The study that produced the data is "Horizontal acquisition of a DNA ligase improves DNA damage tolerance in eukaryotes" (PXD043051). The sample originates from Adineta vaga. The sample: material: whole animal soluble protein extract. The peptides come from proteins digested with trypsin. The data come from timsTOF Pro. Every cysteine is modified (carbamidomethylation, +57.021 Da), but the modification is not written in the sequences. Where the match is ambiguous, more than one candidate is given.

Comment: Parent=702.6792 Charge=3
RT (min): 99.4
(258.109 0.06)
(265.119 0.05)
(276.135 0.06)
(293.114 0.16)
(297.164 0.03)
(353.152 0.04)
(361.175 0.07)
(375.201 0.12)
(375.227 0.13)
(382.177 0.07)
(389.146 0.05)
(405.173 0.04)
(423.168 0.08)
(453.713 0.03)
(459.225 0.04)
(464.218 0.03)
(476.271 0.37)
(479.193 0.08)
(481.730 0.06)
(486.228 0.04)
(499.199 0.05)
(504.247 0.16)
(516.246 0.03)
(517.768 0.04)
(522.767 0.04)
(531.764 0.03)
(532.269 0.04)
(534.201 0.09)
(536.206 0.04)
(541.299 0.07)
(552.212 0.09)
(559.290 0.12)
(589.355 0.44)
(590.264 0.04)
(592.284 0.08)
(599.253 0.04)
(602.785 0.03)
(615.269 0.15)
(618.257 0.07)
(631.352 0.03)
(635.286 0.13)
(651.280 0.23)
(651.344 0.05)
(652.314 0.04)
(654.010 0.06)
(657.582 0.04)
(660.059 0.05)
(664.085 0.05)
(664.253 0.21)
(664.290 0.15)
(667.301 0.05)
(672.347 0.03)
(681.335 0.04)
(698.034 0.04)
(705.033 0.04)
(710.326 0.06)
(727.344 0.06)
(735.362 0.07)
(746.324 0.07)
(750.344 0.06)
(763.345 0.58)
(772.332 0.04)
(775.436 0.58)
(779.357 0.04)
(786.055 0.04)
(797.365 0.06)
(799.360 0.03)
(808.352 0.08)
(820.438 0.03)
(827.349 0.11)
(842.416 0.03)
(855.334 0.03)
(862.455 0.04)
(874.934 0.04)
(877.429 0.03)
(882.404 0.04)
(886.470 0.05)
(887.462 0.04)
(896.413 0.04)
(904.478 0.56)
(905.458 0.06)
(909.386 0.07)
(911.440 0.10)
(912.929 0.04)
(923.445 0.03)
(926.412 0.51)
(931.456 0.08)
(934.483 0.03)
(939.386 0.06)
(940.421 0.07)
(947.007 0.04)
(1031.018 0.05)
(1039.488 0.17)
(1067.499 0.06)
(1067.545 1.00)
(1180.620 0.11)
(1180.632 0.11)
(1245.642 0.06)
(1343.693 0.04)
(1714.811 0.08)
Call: VFQEMQYIYEWITDLK - 99%
Theoretical neutral mass: 2105.0180 Da
Mass error: -1.0 ppm
Share of listed intensity explained: 58%
Order not fixed by the main ion series: V1-Q3, D14-K16
Assignments:
| m/z | ion |
|---|---|
| 258.109 | int. QE |
| 265.119 | int. YE-CO |
| 276.135 | int. FQ |
| 293.114 | int. YE |
| 375.201 | b3 |
| 375.227 | y3 |
| 423.168 | int. MQY |
| 476.271 | y4 |
| 479.193 | int. YEW |
| 486.228 | b4-H2O |
| 504.247 | b4 |
| 516.246 | int. WITD |
| 552.212 | int. EMQY |
| 589.355 | y5 |
| 618.257 | b5-NH3 |
| 635.286 | b5 |
| 672.347 | y10++ |
| 746.324 | b6-NH3 |
| 763.345 | b6 |
| 775.436 | y6 |
| 886.470 | y7-H2O |
| 887.462 | y7-NH3 |
| 904.478 | y7 |
| 909.386 | b7-NH3 |
| 926.412 | b7 |
| 1039.488 | b8 |
| 1067.545 | y8 |
| 1180.620 | y9 |
| 1343.693 | y10 |